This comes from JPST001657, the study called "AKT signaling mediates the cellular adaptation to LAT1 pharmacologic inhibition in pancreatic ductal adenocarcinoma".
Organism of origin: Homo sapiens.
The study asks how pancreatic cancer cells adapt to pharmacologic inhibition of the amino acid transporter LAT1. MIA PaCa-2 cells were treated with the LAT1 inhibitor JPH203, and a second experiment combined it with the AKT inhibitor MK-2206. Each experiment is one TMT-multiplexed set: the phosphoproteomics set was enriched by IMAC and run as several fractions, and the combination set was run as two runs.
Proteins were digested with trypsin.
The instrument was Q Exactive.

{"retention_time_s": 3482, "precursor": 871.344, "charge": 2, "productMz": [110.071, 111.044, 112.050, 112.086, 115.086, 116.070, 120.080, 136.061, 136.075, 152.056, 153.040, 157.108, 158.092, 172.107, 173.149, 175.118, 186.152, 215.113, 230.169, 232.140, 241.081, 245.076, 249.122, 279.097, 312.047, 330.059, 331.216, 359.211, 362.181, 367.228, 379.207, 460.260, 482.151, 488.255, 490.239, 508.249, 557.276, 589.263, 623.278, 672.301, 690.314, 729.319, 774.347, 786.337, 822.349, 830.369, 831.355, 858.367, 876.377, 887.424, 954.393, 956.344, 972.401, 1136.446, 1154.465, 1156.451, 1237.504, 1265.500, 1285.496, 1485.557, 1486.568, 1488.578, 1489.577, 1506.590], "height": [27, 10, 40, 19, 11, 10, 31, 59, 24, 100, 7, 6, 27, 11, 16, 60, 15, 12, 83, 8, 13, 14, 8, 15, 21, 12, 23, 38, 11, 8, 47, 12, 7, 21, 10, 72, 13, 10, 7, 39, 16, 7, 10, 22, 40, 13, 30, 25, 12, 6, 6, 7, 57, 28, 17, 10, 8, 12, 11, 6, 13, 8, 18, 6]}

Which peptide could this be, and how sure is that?
(tmt)-EES(ph)DGEYDEFGR (confidence 99%)

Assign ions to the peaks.
- 175.118: y1
- 232.140: y2
- 379.207: y3
- 508.249: y4
- 623.278: y5
- 786.337: y6
- 972.401: y8
- 359.211: b1
- 488.255: b2
- 956.344: b6
- 157.108: y1-H2O
- 158.092: y1-NH3
- 215.113: y2-NH3
- 362.181: y3-NH3
- 490.239: y4-H2O
- 954.393: y8-H2O
- 1156.451: y10-H3PO4
- 1285.496: y11-H3PO4
- 557.276: b3-H3PO4
- 672.301: b4-H3PO4
- 729.319: b5-H3PO4
- 858.367: b6-H3PO4
- 1136.446: b8-H3PO4
- 1265.500: b9-H3PO4
- 331.216: a1
- 460.260: a2
- 822.349: parent-H3PO4++
- 245.076: internal-DE
- 279.097: internal-YD
- 112.086: Imm-R-NH3
- 120.080: Imm-F
- 136.075: Imm-Y
- 230.169: tag ion

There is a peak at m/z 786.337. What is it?
The annotation at m/z 786.337 is y6, which stands for the last 6 residues (YDEFGR), charge 1+.

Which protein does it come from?
Zinc finger Ran-binding domain-containing protein 2 (ZRANB2, O95218), residues 118 to 129.

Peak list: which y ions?
y1, y2, y3, y4, y5, y6 and y8.